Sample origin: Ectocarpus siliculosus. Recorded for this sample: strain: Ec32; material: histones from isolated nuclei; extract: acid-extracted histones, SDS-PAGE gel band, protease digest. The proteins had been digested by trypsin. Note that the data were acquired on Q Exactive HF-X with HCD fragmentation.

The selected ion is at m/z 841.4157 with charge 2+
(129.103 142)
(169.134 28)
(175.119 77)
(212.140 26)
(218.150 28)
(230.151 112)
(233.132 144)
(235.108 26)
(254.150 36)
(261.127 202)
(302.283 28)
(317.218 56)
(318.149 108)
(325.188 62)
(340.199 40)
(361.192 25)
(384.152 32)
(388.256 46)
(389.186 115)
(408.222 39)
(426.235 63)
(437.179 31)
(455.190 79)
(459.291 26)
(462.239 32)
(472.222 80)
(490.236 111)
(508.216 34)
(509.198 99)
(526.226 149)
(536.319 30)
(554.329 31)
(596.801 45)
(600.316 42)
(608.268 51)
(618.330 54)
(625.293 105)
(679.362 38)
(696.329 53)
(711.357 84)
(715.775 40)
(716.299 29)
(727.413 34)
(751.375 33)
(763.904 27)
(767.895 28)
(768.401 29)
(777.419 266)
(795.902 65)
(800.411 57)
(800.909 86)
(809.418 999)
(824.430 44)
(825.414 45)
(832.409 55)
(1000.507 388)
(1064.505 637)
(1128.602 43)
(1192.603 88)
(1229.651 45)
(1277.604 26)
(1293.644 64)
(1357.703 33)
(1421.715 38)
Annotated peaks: 175.119 [y1] | 233.132 [a2] | 254.150 [b3-CH4SO] | 261.127 [b2] | 318.149 [b3] | 325.188 [b4-CH4SO] | 361.192 [a4] | 389.186 [b4] | 426.235 [b5-CH4SO] | 462.239 [a5] | 472.222 [b5-H2O] | 490.236 [b5] | 554.329 [b6-CH4SO] | 596.801 [y11++] | 600.316 [b6-H2O] | 618.330 [b6] | 679.362 [y14-CH4SO++] | 711.357 [y14++] | 751.375 [y7] | 767.895 [y15++] | 768.401 [y15++ M+1] | 809.418 [precursor-CH4SO++] | 832.409 [precursor-H2O++] | 1000.507 [y10-CH4SO] | 1064.505 [y10] | 1128.602 [y11-CH4SO] | 1192.603 [y11] | 1229.651 [y12-CH4SO] | 1293.644 [y12] | 1357.703 [y14-CH4SO] | 1421.715 [y14]
Hits:
  M[Oxidation]LGATKPSESAM[Oxidation]GTIR | 0.99
Modifications: oxidation on M1 and oxidation on M12
Chemical formula: C68H120N20O25S2
Matched intensity: 66%
From protein: nucleoside-diphosphate kinase (Esi_0039_0135, D7G016)
Stretches of unproven order: P7-E9, S10-I15